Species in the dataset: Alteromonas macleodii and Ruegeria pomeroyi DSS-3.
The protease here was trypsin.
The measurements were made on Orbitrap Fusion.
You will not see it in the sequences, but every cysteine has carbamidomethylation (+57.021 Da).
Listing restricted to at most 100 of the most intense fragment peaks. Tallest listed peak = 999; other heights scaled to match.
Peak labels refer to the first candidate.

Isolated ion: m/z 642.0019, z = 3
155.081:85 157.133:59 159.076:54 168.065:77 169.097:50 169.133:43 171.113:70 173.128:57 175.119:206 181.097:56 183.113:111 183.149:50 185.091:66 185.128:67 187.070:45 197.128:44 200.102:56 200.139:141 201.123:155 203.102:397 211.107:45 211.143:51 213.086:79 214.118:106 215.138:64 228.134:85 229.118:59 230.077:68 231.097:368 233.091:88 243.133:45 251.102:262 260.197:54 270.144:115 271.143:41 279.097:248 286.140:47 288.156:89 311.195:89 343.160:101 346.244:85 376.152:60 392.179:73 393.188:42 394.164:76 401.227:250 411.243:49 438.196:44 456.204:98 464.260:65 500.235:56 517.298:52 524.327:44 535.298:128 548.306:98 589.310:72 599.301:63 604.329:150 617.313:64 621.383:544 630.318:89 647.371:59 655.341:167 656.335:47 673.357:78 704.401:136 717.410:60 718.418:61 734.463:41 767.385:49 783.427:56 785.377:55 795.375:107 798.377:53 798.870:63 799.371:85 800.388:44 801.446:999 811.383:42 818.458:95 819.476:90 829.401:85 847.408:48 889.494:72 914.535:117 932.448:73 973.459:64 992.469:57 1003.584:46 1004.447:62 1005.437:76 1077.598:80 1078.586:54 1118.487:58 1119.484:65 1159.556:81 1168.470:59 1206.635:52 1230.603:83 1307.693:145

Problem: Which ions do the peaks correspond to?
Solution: {"y3 +AKK": 346.24, "y5 +SD": 548.31, "y6 +V": 647.37, "y7 +G": 704.40, "y8 +P": 801.45, "y8²⁺": 401.23, "y9 +L": 914.54, "y10 +Y": 1077.60, "y11 +E": 1206.64, "y12 +T": 1307.69, "b2 +TE": 231.10, "b6": 617.31, "b8 +TE": 847.41, "y8-H2O": 783.43, "b2-H2O": 213.09, "b5-H2O": 500.24, "b6-H2O": 599.30, "b8-H2O": 829.40, "b9-H2O": 992.47, "a2": 203.10, "internal SSL-H2O": 270.14, "internal SSL": 288.16, "internal TEY-H2O": 376.15, "internal TEY": 394.16}

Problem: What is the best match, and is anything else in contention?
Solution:
1) TESSLVTEYLPGVSDAKK - 0.98